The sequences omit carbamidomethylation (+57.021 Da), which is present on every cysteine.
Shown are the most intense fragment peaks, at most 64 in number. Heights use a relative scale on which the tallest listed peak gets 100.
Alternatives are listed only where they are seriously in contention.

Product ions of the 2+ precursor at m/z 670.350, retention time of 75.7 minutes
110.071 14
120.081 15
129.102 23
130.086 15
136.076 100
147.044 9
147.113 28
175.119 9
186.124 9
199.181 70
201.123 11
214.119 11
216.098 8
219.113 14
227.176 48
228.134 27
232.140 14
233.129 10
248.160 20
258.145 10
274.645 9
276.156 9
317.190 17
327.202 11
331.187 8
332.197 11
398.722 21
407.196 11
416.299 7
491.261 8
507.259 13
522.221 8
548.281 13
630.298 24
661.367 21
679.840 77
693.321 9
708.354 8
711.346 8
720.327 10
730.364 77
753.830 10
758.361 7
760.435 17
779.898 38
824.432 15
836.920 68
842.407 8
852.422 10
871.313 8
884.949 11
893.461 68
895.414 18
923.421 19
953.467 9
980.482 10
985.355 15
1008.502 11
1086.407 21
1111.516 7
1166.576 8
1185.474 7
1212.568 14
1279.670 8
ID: AFLLHQPWN(+0.98)GR
Probability correct: 0.75
Precursor neutral mass: 1338.685 Da
Marked peaks: 110.071 (immonium H), 120.081 (immonium F), 175.119 (y1), 219.113 (b2), 232.140 (y2), 332.197 (b3), 630.298 (y5), 758.361 (y6), 895.414 (y7), 1008.502 (y8)

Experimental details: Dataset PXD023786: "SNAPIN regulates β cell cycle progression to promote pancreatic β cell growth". The analysed material came from Mus musculus. Recorded for this sample: strain: Min6; material: pancreatic beta cell line cells; treatment: anti-Flag pull-down; extract: Flag immunoprecipitation eluate. Digestion protease: trypsin. The spectra come from Orbitrap Fusion Lumos, and fragmentation was by HCD.